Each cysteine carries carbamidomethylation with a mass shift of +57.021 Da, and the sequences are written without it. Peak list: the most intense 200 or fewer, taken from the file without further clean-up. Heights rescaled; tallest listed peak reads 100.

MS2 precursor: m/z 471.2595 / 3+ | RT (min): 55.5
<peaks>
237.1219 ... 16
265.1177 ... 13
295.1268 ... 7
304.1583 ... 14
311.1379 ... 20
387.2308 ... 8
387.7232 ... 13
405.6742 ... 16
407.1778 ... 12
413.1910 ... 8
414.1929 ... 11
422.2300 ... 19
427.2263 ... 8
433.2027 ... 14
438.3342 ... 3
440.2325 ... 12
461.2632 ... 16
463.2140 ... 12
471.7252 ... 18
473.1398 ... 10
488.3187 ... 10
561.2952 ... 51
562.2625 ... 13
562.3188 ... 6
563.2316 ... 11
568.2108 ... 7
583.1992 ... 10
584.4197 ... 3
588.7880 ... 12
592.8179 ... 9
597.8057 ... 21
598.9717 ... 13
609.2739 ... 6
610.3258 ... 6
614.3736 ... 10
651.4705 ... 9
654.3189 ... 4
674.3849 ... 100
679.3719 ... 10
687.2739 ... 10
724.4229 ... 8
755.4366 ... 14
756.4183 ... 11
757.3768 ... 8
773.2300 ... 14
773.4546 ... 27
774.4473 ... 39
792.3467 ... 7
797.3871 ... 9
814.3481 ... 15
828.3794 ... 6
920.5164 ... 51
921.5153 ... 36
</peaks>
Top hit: NLTYFVIKEER (prob. 99%)
Calculated monoisotopic mass: 1410.7507 Da
Explained intensity: 43%
Protein: Glycosyl-hydrolase 97 C-terminal, oligomerisation (SAMN05444388_101545, A0A1M5GSK7)
Species: Flavobacterium johnsoniae
Observed mass: 1410.757 Da
Labelled peaks: y2 = 304.1583 | y6^2+ = 387.2308 | y3 = 433.2027 | FVIK internal = 488.3187 | y4 = 561.2952 | y9^2+ = 592.8179 | b10-H2O^2+ = 610.3258 | y5 = 674.3849 | y6-H2O = 755.4366 | y6-NH3 = 756.4183 | y6 = 773.4546 | y7 = 920.5164 | y7 iso1 = 921.5153

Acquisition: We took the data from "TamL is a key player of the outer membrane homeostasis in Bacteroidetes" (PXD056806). Taxon: Flavobacterium johnsoniae. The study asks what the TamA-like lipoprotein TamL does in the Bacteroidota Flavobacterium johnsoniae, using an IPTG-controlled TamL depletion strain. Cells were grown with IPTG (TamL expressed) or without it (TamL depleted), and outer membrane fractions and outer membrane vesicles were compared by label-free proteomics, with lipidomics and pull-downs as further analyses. For digestion, trypsin was used. Spectra from timsTOF Pro.